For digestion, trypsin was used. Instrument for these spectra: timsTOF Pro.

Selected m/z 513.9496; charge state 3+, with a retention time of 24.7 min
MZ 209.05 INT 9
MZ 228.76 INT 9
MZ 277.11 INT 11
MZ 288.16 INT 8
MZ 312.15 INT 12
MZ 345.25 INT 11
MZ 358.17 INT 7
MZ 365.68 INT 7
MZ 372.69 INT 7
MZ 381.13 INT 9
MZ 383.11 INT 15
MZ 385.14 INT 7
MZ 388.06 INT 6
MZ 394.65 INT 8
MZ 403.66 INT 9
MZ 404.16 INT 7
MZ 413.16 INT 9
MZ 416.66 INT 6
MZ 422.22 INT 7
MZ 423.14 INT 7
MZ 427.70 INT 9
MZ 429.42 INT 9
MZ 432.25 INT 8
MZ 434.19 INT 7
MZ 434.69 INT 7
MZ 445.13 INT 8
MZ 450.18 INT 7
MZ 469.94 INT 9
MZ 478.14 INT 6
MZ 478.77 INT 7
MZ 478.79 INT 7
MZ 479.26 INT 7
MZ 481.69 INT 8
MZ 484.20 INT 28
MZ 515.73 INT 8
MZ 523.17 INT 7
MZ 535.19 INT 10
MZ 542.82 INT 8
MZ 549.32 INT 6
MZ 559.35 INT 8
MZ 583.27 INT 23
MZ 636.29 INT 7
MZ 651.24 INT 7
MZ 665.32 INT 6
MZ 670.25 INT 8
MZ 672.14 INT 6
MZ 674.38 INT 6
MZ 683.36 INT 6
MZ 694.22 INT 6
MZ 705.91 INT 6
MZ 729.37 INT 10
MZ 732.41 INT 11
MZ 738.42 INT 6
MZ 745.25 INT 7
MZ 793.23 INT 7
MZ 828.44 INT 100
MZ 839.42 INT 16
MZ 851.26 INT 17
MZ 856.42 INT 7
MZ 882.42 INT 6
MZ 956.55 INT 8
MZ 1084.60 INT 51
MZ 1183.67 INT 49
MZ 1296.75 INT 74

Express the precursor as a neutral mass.
1538.827 Da. Working: subtract the proton mass 1.00728 from the m/z, then multiply by 3.

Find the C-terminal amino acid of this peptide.
It is lysine (K).

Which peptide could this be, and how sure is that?
DQLVGAKPGDDVVVK
Confidence: almost certain, 99%

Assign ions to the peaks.
345.25,y3+ +VVK
559.35,y5+ +DV
674.38,y6+ +D
828.44,y8+ +PG
956.55,y9+ +K
478.77,y9++
1084.60,y11+ +GA
1183.67,y12+ +V
1296.75,y13+ +L
583.27,int(PGDDVV)

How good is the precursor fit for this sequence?
The theoretical value, m/z 513.9508, yields a relative error of -2.2 ppm.

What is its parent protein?
Trigger factor (tig, B8GX17), residues 208 to 222.

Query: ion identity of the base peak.
The ion y8+ gives the peak at m/z 828.44; it corresponds to the last 8 residues (PGDDVVVK), charge 1+.

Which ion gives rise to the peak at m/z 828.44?
What appears at m/z 828.44 is y8+, namely the last 8 residues (PGDDVVVK), charge 1+.